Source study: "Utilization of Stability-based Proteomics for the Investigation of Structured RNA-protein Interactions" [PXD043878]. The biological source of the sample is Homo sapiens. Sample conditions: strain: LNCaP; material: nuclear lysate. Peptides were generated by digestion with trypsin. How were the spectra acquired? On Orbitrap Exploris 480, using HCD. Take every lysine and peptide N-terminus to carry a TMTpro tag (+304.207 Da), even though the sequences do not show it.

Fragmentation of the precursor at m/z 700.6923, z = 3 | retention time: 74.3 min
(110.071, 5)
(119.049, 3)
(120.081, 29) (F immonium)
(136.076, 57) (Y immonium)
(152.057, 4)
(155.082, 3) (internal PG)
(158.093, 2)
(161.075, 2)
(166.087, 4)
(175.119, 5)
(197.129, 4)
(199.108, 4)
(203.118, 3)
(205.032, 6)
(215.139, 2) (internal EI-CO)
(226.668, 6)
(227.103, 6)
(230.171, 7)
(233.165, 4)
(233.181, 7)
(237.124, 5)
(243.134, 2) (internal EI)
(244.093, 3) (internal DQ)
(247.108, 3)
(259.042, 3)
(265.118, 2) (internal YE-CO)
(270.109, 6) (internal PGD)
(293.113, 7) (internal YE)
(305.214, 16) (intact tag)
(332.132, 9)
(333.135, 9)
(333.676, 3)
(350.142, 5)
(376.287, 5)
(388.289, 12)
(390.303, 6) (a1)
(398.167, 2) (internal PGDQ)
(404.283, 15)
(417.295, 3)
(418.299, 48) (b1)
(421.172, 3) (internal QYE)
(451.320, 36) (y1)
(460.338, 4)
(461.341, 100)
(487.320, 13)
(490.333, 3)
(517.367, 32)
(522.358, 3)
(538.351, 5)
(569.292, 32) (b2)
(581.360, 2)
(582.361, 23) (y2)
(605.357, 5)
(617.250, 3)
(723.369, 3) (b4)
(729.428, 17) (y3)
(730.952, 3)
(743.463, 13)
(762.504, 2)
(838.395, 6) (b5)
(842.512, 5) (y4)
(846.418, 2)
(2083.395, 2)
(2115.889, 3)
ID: LC(triox)PGDQYEIFMK
Estimated confidence: 90%
Modifications: trioxidation on C2
Elemental formula: C81[13C]14H148N16[15N]4O28S2
Calculated monoisotopic mass: 2099.0564 Da
Mass error: -0.7 ppm
Share of listed intensity explained: 48%
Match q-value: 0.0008
From protein: Rho family-interacting cell polarization regulator 2 (RIPOR2, Q9Y4F9)
Location: 217-228
Measured neutral mass: 2099.055 Da